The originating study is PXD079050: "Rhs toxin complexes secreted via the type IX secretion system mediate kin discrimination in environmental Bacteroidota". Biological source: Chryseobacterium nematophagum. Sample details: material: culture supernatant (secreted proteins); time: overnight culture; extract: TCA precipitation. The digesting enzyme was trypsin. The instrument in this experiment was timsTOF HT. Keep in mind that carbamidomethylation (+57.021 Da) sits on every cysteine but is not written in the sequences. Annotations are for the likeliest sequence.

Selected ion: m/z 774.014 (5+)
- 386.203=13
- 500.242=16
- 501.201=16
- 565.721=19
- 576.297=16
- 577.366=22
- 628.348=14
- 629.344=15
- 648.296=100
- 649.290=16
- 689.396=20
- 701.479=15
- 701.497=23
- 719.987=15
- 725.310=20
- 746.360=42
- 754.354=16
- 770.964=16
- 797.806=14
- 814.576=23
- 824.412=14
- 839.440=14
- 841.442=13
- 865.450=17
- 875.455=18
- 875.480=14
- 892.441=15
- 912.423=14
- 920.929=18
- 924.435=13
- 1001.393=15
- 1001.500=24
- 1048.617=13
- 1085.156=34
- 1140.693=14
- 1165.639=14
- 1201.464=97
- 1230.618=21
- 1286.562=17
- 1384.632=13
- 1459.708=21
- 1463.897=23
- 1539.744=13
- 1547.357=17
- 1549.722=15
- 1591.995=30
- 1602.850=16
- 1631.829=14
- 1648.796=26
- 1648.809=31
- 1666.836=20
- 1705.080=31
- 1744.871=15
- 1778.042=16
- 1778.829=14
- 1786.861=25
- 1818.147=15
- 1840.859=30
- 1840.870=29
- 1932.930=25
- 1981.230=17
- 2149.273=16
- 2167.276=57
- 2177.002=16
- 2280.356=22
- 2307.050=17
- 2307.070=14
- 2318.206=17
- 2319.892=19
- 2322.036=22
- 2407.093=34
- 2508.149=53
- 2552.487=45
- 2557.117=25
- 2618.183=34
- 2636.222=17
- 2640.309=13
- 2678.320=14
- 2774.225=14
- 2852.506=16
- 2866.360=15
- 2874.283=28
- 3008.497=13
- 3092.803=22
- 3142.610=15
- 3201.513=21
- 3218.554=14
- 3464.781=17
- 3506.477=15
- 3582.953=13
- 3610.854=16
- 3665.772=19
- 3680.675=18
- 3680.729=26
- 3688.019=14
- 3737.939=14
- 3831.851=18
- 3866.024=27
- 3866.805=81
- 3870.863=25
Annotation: y6+ 701.497; y7+ +I 814.576; y10++ +PNQ 577.366; y13+ +PVN 1463.897; y14+ +K 1591.995; y15+ +L 1705.080; y16+ +I 1818.147; y17+ +Y 1981.230; y18++ +D 1048.617; y19+ +A 2167.276; y20+ +I 2280.356; y20++ 1140.693; y23+ +GSQ 2552.487; b6+ 725.310; b8+ +M(ox)E 1001.393; b8++ 501.201; b9++ +E 565.721; b10+ +A 1201.464; y19-H2O+ 2149.273; parent+ 3866.024; internal IGSQ 386.203
Suggested sequence: SEEEHIM(ox)EEAIGSQIADYILKPVNPNQILLSLKK
P(correct): 90%
Alternative assignments: none found
Modifications: oxidation on M7
Molecular formula: C171H281N43O56S
Monoisotopic mass: 3865.0183 Da
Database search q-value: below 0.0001
Stretches of unproven order: S1-I6, M7-E8, G12-Q14, P22-N24, P25-Q27, L29-K34